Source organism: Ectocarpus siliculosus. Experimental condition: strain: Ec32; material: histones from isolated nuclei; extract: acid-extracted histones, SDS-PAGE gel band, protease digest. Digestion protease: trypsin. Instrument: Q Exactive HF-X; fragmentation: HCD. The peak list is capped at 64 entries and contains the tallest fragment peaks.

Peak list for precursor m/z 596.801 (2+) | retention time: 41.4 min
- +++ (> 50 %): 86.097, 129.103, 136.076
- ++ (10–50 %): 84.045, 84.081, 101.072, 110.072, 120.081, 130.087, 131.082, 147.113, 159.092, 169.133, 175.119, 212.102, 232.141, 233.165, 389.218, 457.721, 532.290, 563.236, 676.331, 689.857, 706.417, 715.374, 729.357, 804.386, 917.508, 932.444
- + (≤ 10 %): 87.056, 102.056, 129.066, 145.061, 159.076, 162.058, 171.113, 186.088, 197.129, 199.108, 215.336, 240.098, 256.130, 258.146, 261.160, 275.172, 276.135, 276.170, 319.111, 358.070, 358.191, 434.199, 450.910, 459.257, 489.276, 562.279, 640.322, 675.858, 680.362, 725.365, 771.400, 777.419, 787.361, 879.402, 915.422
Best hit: IFQQIESDGR - 99%
Chemical formula: C51H81N15O18
Calculated monoisotopic mass: 1191.5884 Da
Matched intensity: 34%
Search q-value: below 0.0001
Source protein: Plastid lipid associated protein (Esi_0116_0066, D8LDC7)
Protein positions: 227-236
Taxon: Ectocarpus siliculosus
Measured neutral mass: 1191.587 Da
Order taken from the database: I1-F2, I5-E6, S7-D8
Assignments:
y1 175.119
y2 232.141
y4 434.199
y6 676.331
y7 804.386
y8 932.444
b2 261.160
b3 389.218
y7-NH3 787.361
y8-NH3 915.422
y8-H2O^2+ 457.721
a2 233.165
immonium E-H2O 84.045
immonium L/I 86.097
immonium Q 101.072
immonium E 102.056
immonium F 120.081